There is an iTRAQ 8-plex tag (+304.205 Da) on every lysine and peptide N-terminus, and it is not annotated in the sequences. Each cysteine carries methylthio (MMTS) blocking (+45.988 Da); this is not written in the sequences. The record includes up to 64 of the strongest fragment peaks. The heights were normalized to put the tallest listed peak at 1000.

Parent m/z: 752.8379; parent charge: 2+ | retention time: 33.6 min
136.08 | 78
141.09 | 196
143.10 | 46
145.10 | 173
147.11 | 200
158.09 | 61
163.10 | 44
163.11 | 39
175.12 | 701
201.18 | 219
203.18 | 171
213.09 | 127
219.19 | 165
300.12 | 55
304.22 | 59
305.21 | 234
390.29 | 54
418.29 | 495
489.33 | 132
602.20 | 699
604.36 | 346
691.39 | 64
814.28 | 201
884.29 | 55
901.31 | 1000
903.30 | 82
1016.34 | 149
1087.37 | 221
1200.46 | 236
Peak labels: 175.12 -> y1 +R; 602.20 -> y4 +YCD; 814.28 -> y6 +PD; 901.31 -> y7 +S; 1016.34 -> y8 +N[+0.9840]; 1087.37 -> y9 +A; 418.29 -> b1 +I; 489.33 -> b2 +A; 604.36 -> b3 +N[+0.9840]; 691.39 -> b4 +S; 158.09 -> y1-NH3; 884.29 -> y7-NH3; 390.29 -> a1; 213.09 -> PD internal; 300.12 -> N[+0.9840]SP internal; 136.08 -> immonium Y
Potential peptides:
* IAN[+0.9840]SPDYCDR (almost certain, 99%)
PTMs: deamidation on N3
Chemical formula: C55[13C]7H97N16[15N]O22S2
Share of listed intensity explained: 70%
Cleavages seen: 6 of 9
Neutral mass: 1503.661 Da
Stretches of unproven order: P5-D6, Y7-D9

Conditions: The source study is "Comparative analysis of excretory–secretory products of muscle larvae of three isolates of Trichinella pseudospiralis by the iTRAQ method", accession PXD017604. Sample origin: Trichinella pseudospiralis. Conditions of this sample: material: excretory-secretory products of muscle larvae; time: muscle larva stage; isolates mixed: USA, Australia, Russia (2 channels each). Peptides were produced with trypsin as the protease. The measurements were made on Q Exactive.